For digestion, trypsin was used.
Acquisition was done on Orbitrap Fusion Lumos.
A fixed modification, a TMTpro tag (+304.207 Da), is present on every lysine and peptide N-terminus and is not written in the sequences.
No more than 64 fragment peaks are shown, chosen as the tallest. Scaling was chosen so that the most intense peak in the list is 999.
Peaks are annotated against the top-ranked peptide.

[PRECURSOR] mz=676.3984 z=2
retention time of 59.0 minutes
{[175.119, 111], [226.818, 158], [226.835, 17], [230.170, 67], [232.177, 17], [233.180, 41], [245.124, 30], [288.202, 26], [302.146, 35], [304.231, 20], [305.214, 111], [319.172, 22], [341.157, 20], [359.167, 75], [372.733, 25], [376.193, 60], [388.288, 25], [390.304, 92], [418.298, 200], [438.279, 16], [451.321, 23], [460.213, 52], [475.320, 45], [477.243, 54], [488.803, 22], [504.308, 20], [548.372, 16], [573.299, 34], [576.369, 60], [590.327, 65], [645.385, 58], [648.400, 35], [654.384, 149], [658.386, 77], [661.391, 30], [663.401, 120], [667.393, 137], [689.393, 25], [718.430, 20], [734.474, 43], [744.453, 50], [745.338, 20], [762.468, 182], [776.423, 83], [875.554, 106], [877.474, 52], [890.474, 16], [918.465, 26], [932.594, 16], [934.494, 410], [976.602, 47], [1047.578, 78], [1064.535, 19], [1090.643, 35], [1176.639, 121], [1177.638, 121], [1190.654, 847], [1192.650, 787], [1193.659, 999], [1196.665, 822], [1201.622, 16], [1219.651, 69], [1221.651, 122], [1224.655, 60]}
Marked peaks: 175.119 y1, 245.124 y2-NH3, 302.146 y3-NH3, 305.214 tag ion, 319.172 y3, 359.167 y4-NH3, 376.193 y4, 390.304 a1, 418.298 b1, 460.213 y5-NH3, 475.320 b2, 477.243 y5, 548.372 a3, 573.299 y6-NH3, 576.369 b3, 590.327 y6, 645.385 b4-H2O, 663.401 b4, 667.393 p-H2O++, 689.393 y7, 734.474 a5, 744.453 b5-H2O, 762.468 b5, 776.423 y8, 875.554 b6, 877.474 y9, 934.494 y10, 976.602 b7, 1090.643 b9
Assignment: LGTSVLTGGSR
Est. probability: 99%
PTMs: only the fixed ones
Formula: C51[13C]7H103N15[15N]2O19
Theoretical neutral mass: 1350.7792 Da
Mass error: +2.3 ppm
Share of listed intensity explained: 33%
Backbone bonds with an ion: 10 of 10
Neutral mass: 1350.782 Da